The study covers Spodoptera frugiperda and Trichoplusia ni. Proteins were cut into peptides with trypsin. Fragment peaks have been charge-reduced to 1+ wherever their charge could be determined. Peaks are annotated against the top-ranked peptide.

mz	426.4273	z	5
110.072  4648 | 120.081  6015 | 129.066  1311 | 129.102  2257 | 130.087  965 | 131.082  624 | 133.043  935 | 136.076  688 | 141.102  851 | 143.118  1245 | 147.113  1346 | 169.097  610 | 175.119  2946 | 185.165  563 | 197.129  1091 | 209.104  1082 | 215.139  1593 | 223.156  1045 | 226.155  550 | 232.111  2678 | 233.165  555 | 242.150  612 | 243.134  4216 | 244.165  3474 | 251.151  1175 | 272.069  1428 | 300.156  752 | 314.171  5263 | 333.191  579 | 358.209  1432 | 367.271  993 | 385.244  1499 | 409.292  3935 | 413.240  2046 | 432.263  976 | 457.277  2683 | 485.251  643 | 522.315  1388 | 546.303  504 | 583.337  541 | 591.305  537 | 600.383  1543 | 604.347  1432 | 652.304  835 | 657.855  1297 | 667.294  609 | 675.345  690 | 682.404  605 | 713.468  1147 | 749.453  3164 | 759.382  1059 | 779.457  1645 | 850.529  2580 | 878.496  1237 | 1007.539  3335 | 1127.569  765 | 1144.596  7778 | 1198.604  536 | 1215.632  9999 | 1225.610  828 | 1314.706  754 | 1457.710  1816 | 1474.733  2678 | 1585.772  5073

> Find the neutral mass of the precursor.
Evaluating 5 × (m/z − 1.00728) gives 2127.100 Da.

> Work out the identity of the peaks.
y1: 175.119
y4: 522.315
y6: 749.453
y7: 878.496
y8: 1007.539
y9: 1144.596
y10: 1215.632
y11: 1314.706
y11²⁺: 657.855
y12: 1474.733
b2: 243.134
b3: 314.171
b4: 413.240
y9-NH3: 1127.569
y10-NH3: 1198.604
y12-NH3: 1457.710
y13-NH3: 1585.772
a2: 215.139
a4: 385.244
internal AH: 209.104
internal HI-CO: 223.156
internal LQ: 242.150
internal HI: 251.151
internal EAV: 300.156
Imm-H: 110.072
Imm-C(cam): 133.043

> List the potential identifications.
1) IEAVLQC[Carbamidomethyl]VAHEEARPHIR | 99%

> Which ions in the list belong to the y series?
y1, y4, y6, y7, y8, y9, y10, y11 and y12.

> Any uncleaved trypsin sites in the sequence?
None were missed.

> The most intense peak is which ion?
Identity of m/z 1215.632: y10 - the last 10 residues (AHEEARPHIR), charge 1+.